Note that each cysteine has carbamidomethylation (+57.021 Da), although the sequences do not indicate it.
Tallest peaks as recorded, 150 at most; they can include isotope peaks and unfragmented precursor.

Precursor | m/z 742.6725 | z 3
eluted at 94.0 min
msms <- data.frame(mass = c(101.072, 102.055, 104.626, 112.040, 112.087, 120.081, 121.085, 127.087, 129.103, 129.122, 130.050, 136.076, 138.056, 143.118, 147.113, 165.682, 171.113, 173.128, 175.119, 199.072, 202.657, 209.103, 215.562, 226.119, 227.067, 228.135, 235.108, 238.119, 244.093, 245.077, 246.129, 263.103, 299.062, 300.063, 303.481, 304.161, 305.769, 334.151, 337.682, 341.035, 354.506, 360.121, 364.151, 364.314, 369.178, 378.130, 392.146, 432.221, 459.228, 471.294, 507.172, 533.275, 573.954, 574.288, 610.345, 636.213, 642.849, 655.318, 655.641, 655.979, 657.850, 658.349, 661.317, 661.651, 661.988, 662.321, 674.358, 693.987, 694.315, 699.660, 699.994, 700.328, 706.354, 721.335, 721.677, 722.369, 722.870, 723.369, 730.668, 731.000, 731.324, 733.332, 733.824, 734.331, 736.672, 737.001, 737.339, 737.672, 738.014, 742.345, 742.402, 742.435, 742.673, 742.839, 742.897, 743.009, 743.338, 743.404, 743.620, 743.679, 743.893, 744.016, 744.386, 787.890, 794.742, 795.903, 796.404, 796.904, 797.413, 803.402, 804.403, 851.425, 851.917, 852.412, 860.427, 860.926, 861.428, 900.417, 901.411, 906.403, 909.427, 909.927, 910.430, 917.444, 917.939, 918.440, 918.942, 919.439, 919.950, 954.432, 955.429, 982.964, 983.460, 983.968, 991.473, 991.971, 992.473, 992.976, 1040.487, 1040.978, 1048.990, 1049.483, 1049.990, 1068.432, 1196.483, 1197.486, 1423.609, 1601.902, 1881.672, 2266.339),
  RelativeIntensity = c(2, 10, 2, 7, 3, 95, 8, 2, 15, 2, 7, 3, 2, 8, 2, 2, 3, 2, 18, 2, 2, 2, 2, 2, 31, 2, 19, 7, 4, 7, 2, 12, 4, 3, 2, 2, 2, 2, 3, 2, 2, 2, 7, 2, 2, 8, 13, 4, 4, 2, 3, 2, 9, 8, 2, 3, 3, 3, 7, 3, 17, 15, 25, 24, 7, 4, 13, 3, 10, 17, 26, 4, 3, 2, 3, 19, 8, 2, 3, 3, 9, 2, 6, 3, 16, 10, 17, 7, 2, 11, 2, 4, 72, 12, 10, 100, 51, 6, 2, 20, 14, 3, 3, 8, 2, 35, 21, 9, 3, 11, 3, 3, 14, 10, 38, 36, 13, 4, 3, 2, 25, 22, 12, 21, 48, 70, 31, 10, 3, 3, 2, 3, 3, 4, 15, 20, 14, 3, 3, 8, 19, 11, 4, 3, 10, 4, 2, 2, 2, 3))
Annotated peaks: 101.07: Imm-Q, 102.06: a1, 112.09: Imm-R-NH3, 120.08: Imm-F, 121.09: Imm-F M+1, 130.05: b1, 175.12: y1, 227.07: b2-H2O, 228.14: internal LN, 235.11: internal DF-CO, 244.09: internal NE, 245.08: b2, 263.10: internal DF, 304.16: y2, 337.68: y5 2+, 364.15: a3, 378.13: internal DFD, 392.15: b3, 432.22: y3, 459.23: y7 2+, 507.17: b4, 636.21: b5, 657.85: y10 2+, 658.35: y10 2+ M+1, 661.32: y15 3+, 661.65: y15 3+ M+1, 661.99: y15 3+ M+2, 662.32: y15 3+ M+3, 674.36: y5, 699.66: y16 3+, 699.99: y16 3+ M+1, 700.33: y16 3+ M+2, 722.37: y11 2+, 722.87: y11 2+ M+1, 723.37: y11 2+ M+2, 736.67: precursor-H2O 3+, 737.00: precursor-H2O 3+ M+1, 737.34: precursor-H2O 3+ M+2, 737.67: precursor-H2O 3+ M+3, 742.67: precursor 3+, 743.01: precursor 3+ M+1, 743.34: precursor 3+ M+2, 795.90: y12 2+, 796.40: y12 2+ M+1, 796.90: y12 2+ M+2, 797.41: y12 2+ M+3, 803.40: y6, 804.40: y6 M+1, 851.43: y13-H2O 2+, 851.92: y13-NH3 2+, 852.41: y13-NH3 2+ M+1, 860.43: y13 2+, 860.93: y13 2+ M+1, 861.43: y13 2+ M+2, 900.42: y7-NH3, 909.43: y14-NH3 2+, 909.93: y14-NH3 2+ M+1, 910.43: y14-NH3 2+ M+2, 917.44: y7, 917.94: y14 2+, 918.44: y14 2+ M+1, 918.94: y14 2+ M+2, 919.44: y14 2+ M+3, 982.96: y15-NH3 2+, 983.46: y15-NH3 2+ M+1, 983.97: y15-NH3 2+ M+2, 991.47: y15 2+, 991.97: y15 2+ M+1, 992.47: y15 2+ M+2, 992.98: y15 2+ M+3, 1048.99: y16 2+, 1049.48: y16 2+ M+1, 1049.99: y16 2+ M+2, 1068.43: b8, 1196.48: b9, 1197.49: b9 M+1, 1423.61: b11
Best candidate: (+42.01)-SDFDEFERQLNENKQER
Est. probability: 99%
PTMs: acetylation on the N-terminus | Elemental formula: C93H140N28O36 | Monoisotopic mass: 2224.9985 Da | Precursor error: -1.3 ppm | Cleavages seen: 15 of 16 | Taxon: Homo sapiens | Neutral mass: 2224.996 Da | Residues the ladder does not order: N13-K14

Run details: Taxonomy: Homo sapiens. Sample details: strain: K562; material: nuclear fraction; extract: total protein; method: nanoLC-MS/MS Q Exactive Plus, data-dependent. The digestion used trypsin. The method of fragmentation was HCD.